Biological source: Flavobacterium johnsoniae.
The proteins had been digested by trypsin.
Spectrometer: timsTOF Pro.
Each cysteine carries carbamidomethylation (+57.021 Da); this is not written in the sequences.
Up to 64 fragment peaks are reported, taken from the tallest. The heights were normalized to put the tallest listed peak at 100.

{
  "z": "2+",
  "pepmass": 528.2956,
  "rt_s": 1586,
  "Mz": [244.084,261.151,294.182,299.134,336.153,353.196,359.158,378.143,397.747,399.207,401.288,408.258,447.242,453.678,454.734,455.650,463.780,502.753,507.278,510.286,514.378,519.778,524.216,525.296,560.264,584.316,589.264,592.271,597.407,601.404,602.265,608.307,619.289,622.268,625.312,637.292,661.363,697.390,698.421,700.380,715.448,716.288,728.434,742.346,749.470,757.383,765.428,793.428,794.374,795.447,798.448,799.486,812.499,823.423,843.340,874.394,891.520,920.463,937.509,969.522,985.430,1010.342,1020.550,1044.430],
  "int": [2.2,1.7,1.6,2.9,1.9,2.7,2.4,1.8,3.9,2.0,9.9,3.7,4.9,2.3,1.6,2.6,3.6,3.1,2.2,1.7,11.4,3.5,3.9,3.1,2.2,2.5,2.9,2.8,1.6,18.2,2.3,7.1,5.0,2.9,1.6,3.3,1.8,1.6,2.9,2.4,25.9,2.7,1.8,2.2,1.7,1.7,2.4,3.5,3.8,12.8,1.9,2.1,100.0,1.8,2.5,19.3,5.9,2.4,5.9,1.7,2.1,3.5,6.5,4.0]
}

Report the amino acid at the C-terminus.
Arginine (R).

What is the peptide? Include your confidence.
ENPNSIIIR
Match probability: 99%

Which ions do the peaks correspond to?
401.288 y3
514.378 y4
601.404 y5
715.448 y6
812.499 y7
463.780 y8^2+
698.421 y6-NH3
397.747 y7-H2O^2+
524.216 b5-H2O
637.292 b6-H2O
519.778 precursor-NH3^2+
299.134 int PNS

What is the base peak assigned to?
At m/z 812.499: y7, corresponding to the last 7 residues (PNSIIIR), charge 1+.

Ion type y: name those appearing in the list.
y3, y4, y5, y6, y7 and y8.

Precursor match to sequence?
Theoretical m/z 528.2958; mass error -0.4 ppm.

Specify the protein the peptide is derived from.
dTDP-4-dehydrorhamnose reductase (BKM63_03005, A0A1J7BX18), residues 141 to 149.